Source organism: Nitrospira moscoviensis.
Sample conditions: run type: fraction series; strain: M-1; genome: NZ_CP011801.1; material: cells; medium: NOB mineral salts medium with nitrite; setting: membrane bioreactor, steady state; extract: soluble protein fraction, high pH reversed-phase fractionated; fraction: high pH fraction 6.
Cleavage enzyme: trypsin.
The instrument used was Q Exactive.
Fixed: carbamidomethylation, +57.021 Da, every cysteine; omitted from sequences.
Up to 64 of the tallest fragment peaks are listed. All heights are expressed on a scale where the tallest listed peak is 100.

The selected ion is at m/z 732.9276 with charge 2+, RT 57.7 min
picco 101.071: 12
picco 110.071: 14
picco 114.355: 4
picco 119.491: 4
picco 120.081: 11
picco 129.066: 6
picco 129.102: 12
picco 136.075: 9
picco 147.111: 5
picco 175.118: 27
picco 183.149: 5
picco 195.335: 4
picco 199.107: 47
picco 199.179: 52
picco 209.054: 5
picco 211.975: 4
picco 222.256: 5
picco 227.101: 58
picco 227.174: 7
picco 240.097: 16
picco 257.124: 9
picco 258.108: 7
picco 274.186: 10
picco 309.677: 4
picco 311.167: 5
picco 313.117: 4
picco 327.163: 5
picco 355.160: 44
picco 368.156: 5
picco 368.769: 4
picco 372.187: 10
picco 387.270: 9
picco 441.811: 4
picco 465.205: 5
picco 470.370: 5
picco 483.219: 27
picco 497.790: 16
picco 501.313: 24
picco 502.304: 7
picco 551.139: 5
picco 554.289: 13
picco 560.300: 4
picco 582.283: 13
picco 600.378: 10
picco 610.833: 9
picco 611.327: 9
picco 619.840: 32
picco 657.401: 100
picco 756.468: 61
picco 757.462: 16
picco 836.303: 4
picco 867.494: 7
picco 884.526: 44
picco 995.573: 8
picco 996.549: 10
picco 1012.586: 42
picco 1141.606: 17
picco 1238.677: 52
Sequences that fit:
  LIPEQQVGVNIVR (very strong, 99%)
Calculated mass: 1463.8460 Da
Explained intensity: 75%
Bond coverage: 10 of 12
Labelled peaks: 175.12 -> y1 | 274.19 -> y2 | 387.27 -> y3 | 501.31 -> y4 | 600.38 -> y5 | 657.40 -> y6 | 756.47 -> y7 | 884.53 -> y8 | 1012.59 -> y9 | 1238.68 -> y11 | 619.84 -> y11²⁺ | 227.17 -> b2 | 867.49 -> y8-NH3 | 610.83 -> y11-H2O²⁺ | 611.33 -> y11-NH3²⁺ | 199.18 -> a2 | 199.11 -> internal PE-CO | 227.10 -> internal PE | 240.10 -> internal EQ-H2O | 257.12 -> internal QQ | 258.11 -> internal EQ | 355.16 -> internal PEQ | 483.22 -> internal PEQQ | 582.28 -> internal PEQQV | 101.07 -> imm. Q